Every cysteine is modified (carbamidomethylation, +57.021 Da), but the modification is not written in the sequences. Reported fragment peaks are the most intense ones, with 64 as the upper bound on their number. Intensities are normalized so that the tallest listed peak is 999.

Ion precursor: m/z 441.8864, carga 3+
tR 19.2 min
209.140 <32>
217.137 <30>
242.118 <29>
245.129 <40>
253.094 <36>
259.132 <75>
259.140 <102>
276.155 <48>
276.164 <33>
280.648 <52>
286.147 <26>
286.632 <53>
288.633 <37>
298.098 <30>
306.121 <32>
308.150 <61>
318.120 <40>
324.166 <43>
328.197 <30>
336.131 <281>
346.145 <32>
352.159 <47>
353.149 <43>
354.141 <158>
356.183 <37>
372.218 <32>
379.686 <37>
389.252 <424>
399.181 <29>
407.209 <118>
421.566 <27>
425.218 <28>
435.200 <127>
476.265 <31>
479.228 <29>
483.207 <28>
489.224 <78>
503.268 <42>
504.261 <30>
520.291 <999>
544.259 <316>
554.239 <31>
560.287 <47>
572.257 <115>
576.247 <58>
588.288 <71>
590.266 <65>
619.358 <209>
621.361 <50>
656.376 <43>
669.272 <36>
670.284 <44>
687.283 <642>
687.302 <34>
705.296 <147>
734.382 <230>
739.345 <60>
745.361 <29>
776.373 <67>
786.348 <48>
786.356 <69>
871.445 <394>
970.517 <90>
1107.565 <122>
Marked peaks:
276.164 → y2+
389.252 → y3+
520.291 → y4+
619.358 → y5+
734.382 → y6+
871.445 → y7+
970.517 → y8+
1107.565 → y9+
354.141 → b3+
590.266 → b5+
705.296 → b6+
353.149 → b6++
259.140 → y2-NH3+
372.218 → y3-NH3+
503.268 → y4-NH3+
336.131 → b3-H2O+
435.200 → b4-H2O+
572.257 → b5-H2O+
286.632 → b5-H2O++
687.283 → b6-H2O+
786.356 → b7-H2O+
217.137 → int MI-CO
245.129 → int MI
253.094 → int HD
324.166 → int SHV
346.145 → int DVM
352.159 → int VHD
Match: ESHVHDVMITR
Certainty: 0.99
Calculated monoisotopic mass: 1322.6401 Da
Backbone bonds with an ion: 8 of 10
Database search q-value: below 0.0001
Source protein: Inosine-5'-monophosphate dehydrogenase (guaB, A0A0H3C768)

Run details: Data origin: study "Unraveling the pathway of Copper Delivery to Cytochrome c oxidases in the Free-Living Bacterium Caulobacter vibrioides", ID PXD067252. Sample species: Caulobacter vibrioides NA1000. The sample: strain: NA1000; material: whole cells. The digesting enzyme was trypsin. Tandem mass spectra were obtained on timsTOF Pro.